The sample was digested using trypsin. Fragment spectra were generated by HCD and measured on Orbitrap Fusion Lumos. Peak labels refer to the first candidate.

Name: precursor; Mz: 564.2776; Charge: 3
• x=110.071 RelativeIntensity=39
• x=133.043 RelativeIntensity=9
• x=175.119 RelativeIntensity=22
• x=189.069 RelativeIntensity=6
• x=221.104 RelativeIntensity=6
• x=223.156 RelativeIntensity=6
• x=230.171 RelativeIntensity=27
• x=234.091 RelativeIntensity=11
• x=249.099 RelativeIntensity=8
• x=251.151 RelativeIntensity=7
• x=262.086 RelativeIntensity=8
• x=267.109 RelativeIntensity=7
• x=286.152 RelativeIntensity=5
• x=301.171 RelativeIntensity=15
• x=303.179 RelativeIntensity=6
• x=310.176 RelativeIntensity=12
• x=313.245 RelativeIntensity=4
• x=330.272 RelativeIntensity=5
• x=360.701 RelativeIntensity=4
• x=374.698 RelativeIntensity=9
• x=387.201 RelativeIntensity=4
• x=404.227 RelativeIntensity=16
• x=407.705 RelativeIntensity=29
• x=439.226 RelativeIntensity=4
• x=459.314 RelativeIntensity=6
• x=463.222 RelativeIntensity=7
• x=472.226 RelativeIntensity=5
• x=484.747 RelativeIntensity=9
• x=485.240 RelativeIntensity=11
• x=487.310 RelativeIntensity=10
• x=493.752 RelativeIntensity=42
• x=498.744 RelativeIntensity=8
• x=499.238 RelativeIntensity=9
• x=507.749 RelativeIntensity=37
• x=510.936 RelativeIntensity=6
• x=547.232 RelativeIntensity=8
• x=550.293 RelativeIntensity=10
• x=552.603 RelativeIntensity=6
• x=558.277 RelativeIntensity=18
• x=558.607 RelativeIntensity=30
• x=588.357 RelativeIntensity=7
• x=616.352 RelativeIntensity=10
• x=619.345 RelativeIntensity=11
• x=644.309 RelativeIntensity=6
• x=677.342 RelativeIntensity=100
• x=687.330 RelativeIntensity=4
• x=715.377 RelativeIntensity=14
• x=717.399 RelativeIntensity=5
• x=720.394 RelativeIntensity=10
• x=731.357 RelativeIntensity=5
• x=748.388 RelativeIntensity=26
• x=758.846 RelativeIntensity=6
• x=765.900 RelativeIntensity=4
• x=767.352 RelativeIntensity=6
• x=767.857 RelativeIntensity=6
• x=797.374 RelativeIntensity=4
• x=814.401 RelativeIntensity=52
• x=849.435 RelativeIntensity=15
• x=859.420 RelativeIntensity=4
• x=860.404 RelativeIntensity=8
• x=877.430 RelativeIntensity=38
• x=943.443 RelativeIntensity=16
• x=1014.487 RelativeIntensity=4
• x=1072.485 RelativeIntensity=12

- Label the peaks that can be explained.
  175.119 y1; 303.179 y2; 404.227 y3; 677.342 y5; 814.401 y6; 407.705 y6 2+; 943.443 y7; 472.226 y7 2+; 1072.485 y8; 715.377 y9 2+; 765.900 y10 2+; 510.936 y10 3+; 262.086 b2; 619.345 b3; 310.176 b3 2+; 748.388 b4; 374.698 b4 2+; 877.430 b5; 1014.487 b6; 507.749 b6 2+; 644.309 b8 2+; 286.152 y2-NH3; 387.201 y3-NH3; 547.232 y4-NH3; 797.374 y6-NH3; 463.222 y7-H2O 2+; 301.171 b3-H2O 2+; 731.357 b4-NH3; 859.420 b5-H2O; 860.404 b5-NH3; 498.744 b6-H2O 2+; 499.238 b6-NH3 2+; 133.043 a1; 234.091 a2; 720.394 a4; 849.435 a5; 558.277 p-H2O 3+; 558.607 p-NH3 3+; 223.156 internal HL-CO; 249.099 internal EH-H2O; 251.151 internal HL; 267.109 internal EH; 459.314 internal TK(tmt); 487.310 internal K(tmt)E; 588.357 internal TK(tmt)E; 616.352 internal K(tmt)EE; 717.399 internal TK(tmt)EE; 110.071 immonium H; 230.171 whole tag

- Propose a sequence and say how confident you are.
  {"C(cam)TK(tmt)EEHLC(cam)TQR": "99%"}